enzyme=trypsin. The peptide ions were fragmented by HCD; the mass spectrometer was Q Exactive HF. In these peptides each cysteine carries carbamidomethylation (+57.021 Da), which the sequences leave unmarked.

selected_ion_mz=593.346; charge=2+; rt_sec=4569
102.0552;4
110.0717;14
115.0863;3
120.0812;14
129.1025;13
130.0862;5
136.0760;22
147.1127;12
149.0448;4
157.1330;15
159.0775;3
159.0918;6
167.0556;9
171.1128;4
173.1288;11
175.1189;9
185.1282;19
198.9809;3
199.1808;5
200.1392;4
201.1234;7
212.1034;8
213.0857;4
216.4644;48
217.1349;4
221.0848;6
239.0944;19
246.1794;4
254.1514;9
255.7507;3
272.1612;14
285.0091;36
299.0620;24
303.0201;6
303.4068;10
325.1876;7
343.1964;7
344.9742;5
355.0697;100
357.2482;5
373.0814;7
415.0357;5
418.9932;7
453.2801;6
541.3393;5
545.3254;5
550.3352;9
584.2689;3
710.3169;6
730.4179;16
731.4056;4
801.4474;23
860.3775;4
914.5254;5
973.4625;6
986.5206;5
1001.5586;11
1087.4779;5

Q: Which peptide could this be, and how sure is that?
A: IASLAGQAEVVK
Estimated confidence: 0.99

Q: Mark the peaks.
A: 102.06 (imm E), 129.10 (y1-H2O), 130.09 (y1-NH3), 147.11 (y1), 157.13 (a2), 185.13 (b2), 246.18 (y2), 254.15 (b3-H2O), 272.16 (b3), 343.20 (int ASLA), 545.33 (y5), 730.42 (y7), 801.45 (y8), 914.53 (y9), 1001.56 (y10)